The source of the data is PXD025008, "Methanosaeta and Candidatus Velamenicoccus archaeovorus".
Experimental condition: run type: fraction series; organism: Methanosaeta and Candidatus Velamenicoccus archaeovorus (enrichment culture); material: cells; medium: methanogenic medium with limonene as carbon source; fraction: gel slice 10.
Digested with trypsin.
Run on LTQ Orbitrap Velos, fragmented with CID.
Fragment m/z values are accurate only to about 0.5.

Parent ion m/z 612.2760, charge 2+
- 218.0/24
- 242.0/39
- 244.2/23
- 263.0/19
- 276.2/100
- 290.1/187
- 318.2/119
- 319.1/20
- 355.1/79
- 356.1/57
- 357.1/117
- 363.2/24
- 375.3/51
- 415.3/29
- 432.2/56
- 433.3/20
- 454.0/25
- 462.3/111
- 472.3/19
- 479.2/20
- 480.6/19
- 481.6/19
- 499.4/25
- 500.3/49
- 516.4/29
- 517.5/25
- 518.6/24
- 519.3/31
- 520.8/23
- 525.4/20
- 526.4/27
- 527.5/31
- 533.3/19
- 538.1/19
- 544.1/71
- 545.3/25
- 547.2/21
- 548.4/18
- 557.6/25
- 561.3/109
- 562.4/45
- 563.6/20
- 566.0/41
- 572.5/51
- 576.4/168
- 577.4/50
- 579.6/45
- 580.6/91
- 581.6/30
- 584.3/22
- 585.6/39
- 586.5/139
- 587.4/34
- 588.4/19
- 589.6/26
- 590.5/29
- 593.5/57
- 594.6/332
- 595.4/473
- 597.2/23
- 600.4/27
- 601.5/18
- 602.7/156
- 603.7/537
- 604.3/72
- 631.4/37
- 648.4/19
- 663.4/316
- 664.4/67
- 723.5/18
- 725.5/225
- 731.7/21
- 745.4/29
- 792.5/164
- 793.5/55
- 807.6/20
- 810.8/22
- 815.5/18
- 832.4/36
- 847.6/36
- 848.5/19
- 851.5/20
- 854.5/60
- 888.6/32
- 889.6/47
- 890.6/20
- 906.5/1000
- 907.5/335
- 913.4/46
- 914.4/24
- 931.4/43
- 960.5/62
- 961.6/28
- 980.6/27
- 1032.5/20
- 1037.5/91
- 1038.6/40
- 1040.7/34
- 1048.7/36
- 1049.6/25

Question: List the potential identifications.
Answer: WMNESNSVTR
Estimated confidence: 0.99

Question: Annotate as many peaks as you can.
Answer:
mz,ion
276.2,y2
290.1,a2
318.2,b2
375.3,y3
415.3,b3-NH3
432.2,b3
433.3,b3 13C
462.3,y4
561.3,b4
562.4,b4 13C
576.4,y5
577.4,y5 13C
603.7,precursor-H2O 2+
631.4,b5-NH3
648.4,b5
663.4,y6
664.4,y6 13C
745.4,b6-NH3
792.5,y7
793.5,y7 13C
832.4,b7-NH3
906.5,y8
907.5,y8 13C
931.4,b8-NH3
1037.5,y9
1038.6,y9 13C

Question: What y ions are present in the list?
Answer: y2, y3, y4, y5, y6, y7, y8 and y9.

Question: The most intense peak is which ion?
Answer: m/z 906.5 is assigned as y8, that is, the last 8 residues (NESNSVTR), charge 1+.

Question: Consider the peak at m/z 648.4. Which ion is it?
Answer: m/z 648.4, ion b5, the first 5 residues (WMNES), charge 1+.